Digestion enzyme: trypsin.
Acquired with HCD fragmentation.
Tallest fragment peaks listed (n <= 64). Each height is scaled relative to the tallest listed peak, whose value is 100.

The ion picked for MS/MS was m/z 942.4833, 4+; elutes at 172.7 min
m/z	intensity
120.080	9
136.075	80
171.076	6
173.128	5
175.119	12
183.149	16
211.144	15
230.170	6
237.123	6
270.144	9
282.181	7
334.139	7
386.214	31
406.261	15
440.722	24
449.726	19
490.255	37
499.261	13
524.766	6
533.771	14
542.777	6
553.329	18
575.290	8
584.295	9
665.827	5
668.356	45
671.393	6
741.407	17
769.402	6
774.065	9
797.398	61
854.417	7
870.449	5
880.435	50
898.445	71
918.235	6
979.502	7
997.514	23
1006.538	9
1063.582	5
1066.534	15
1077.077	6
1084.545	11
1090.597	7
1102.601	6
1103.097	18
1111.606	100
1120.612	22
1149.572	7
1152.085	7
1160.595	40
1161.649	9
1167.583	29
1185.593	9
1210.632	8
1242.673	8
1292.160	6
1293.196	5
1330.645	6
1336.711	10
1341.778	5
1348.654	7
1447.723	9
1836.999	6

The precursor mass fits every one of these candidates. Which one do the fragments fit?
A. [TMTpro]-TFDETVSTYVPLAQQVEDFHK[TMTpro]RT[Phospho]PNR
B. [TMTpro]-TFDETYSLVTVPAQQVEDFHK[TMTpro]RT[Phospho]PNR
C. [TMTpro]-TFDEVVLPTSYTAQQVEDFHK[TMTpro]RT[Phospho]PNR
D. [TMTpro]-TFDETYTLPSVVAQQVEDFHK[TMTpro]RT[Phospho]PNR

A, namely [TMTpro]-TFDETVSTYVPLAQQVEDFHK[TMTpro]RT[Phospho]PNR.

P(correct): 0.99
Annotated peaks:
1111.606 y16-H3PO4++
136.075 immonium Y
898.445 b5
797.398 b4
880.435 b5-H2O
668.356 b3
1160.595 y16++
386.214 y3
1167.583 b8-H2O
997.514 b6
553.329 b2
183.149 internal-PL-CO
1066.534 b7-H2O
211.144 internal-PL
406.261 b1
175.119 y1
1084.545 b7
1336.711 y20-H3PO4++
1185.593 b8
774.065 y16+++
120.080 immonium F
1447.723 b10
1006.538 y14-H3PO4++
1242.673 y18-H3PO4++
1152.085 y16-NH3++
282.181 internal-PLA
979.502 b6-H2O
1348.654 b9
1330.645 b9-H2O
671.393 y8-H3PO4++
769.402 a4
870.449 a5
1293.196 y19-H3PO4++
1341.778 y8-H3PO4